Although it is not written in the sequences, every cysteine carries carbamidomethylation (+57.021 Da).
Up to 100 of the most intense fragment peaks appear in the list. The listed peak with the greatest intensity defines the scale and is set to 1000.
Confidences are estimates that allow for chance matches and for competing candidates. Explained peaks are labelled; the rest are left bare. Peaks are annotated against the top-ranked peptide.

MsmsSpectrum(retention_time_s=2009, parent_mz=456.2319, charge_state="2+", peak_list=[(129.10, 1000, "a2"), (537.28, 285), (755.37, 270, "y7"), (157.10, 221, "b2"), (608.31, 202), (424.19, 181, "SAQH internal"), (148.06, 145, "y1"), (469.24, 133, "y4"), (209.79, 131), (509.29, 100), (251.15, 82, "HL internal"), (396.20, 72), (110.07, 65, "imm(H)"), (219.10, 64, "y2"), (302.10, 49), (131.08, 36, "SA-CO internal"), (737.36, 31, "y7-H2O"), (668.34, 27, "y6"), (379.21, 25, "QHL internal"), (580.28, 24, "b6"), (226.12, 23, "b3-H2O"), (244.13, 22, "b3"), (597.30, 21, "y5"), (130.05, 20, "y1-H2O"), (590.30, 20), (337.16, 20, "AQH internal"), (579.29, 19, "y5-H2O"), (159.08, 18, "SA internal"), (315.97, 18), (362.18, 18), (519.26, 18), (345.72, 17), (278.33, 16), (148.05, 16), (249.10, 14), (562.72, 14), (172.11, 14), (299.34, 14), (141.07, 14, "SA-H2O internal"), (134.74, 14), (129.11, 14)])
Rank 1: GVSAQHLAE - very strong
Precursor mass error: -1.8 ppm
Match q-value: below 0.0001
Protein: Small ribosomal subunit protein uS5 (rpsE, A0A3Q8CWZ7)
Location: 158-166
Stretches of unproven order: G1-V2

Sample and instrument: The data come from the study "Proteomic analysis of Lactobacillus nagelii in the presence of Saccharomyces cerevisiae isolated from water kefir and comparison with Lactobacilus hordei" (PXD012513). The sample: organism: Liquorilactobacillus hordei; strain: TMW 1.1822; material: whole culture cells; treatment: none (single culture); time: 10 hour; medium: water kefir medium. The proteins underwent trypsin digestion. Note that the data were acquired on Q Exactive HF with HCD fragmentation.